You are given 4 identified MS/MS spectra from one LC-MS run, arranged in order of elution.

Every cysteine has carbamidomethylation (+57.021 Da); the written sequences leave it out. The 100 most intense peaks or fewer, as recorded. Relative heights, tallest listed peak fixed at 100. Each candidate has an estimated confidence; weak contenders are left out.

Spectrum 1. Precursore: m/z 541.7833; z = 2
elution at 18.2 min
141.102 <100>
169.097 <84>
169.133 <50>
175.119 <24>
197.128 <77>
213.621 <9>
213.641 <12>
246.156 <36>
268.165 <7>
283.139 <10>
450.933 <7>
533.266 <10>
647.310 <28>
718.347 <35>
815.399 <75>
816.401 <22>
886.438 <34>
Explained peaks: 175.119 -> y1 +R, 246.156 -> y2 +A, 533.266 -> y5 +SAE, 647.310 -> y6 +N, 718.347 -> y7 +A, 815.399 -> y8 +P, 886.438 -> y9 +A, 197.128 -> b2 +VP, 268.165 -> b3 +A, 169.133 -> a2, 141.102 -> internal PA-28, 169.097 -> internal PA, 283.139 -> internal PAN, 816.401 -> y8 isotope
Possible identities:
#1 VPAPANSAEAR, confident

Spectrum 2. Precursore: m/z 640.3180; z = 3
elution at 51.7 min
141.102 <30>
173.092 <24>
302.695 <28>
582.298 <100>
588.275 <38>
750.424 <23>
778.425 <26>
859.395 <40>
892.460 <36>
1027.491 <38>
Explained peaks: 588.275 -> y4, 859.395 -> y7 +GVD, 1027.491 -> y9 +PA, 582.298 -> b6, 778.425 -> b8 +PV, 892.460 -> b9 +N, 750.424 -> a8
Possible identities:
#1 VRPDGGPVNPAGVDYYSR, probable

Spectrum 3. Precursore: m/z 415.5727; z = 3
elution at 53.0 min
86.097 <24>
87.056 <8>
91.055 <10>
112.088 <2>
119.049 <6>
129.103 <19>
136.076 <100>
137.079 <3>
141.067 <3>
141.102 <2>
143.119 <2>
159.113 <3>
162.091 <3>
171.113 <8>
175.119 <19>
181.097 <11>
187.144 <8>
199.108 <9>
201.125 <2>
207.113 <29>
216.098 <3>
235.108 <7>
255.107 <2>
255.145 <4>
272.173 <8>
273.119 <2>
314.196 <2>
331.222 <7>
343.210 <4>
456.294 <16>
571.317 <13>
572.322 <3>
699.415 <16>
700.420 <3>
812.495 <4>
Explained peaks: 175.119 -> y1 +R, 272.173 -> y2 +P, 343.210 -> y3 +A, 456.294 -> y4 +L, 571.317 -> y5 +D, 699.415 -> y6 +K, 812.495 -> y7 +I, 235.108 -> b2 +YA, 255.145 -> y2-17, 207.113 -> a2, 171.113 -> internal PT-28, 181.097 -> internal PT-18, 199.108 -> internal PT, 86.097 -> imm(L/I), 112.088 -> imm(R-17), 136.076 -> imm(Y), 137.079 -> imm(Y) isotope, 572.322 -> y5 isotope, 700.420 -> y6 isotope
Possible identities:
#1 YAPTIKDLAPR, confident

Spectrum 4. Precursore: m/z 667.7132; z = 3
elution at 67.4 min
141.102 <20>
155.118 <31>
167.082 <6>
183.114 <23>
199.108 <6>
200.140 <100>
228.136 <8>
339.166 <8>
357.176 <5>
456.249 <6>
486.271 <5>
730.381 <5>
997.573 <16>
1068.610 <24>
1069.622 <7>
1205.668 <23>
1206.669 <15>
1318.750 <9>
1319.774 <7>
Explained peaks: 997.573 -> y10, 1068.610 -> y11 +A, 1205.668 -> y12 +H, 1318.750 -> y13 +I, 228.136 -> b2 +NI, 200.140 -> a2, 199.108 -> internal PT, 357.176 -> internal PTGT, 1069.622 -> y11 isotope, 1206.669 -> y12 isotope
Possible identities:
#1 NIPTGTVIHAIELRPGGGAK, probable

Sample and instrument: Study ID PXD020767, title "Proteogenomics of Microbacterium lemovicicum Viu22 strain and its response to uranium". Taxonomy: Microbacterium sp. LEw-1055. Shotgun proteomics of the bacterium Microbacterium lemovicicum Viu22 exposed to 10 µM uranyl nitrate versus an untreated control, sampled at 30 min, 4 h and 24 h. Proteins were identified against a database derived from the strain's complete genome. Recorded for this sample: strain: Viu22. Enzyme used for proteolysis: trypsin. The experiment used Q Exactive HF as its mass spectrometer.